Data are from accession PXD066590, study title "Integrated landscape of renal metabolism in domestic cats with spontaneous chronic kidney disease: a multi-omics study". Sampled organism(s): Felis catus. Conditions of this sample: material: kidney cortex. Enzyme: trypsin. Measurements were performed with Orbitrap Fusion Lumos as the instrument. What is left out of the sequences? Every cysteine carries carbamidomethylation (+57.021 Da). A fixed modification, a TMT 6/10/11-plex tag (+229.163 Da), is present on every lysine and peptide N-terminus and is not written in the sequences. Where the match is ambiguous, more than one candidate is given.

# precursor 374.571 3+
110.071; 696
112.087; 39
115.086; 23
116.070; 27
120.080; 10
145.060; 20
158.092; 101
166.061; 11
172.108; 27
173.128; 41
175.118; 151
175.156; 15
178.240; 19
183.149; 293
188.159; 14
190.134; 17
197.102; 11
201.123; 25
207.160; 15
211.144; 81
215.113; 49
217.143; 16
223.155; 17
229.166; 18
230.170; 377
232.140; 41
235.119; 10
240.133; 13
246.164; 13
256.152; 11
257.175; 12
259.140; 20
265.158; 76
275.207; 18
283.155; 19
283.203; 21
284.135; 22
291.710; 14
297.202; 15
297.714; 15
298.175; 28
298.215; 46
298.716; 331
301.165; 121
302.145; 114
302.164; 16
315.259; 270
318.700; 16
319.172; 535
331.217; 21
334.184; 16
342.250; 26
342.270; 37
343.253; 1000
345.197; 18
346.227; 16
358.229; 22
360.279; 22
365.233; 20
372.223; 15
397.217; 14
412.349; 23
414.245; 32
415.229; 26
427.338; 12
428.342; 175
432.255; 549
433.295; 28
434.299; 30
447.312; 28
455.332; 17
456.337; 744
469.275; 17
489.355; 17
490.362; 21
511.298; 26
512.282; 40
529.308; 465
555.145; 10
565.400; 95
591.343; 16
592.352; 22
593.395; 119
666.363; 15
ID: LIHPLSGR (near certain)
Modified residues: only the fixed ones
Chemical formula: C48[13C]4H89N14[15N]O12
Calculated monoisotopic mass: 1120.6920 Da
Explained intensity: 83%
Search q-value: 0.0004
From protein: Adenylate kinase 2, mitochondrial (AK2, A0ABI8AP21)
Precursor neutral mass: 1120.691 Da
Residues whose order the peaks leave open: none
Peak annotations: imm H (110.071); imm R-NH3 (112.087); int(SG) (145.060); y1-NH3 (158.092); int(LS-CO) (173.128); y1 (175.118); int(PL-CO) (183.149); int(LS) (201.123); int(PL) (211.144); y2-NH3 (215.113); whole tag (230.170); y2 (232.140); int(HP) (235.119); y5-H2O²⁺ (256.152); y5²⁺ (265.158); b3²⁺ (297.202); int(PLS) (298.175); y3-H2O (301.165); y3-NH3 (302.145); a1 (315.259); y3 (319.172); b1 (343.253); y4-H2O (414.245); y4-NH3 (415.229); a2 (428.342); y4 (432.255); b2 (456.337); y5-H2O (511.298); y5-NH3 (512.282); y5 (529.308); a3 (565.400); b3 (593.395); y6 (666.363)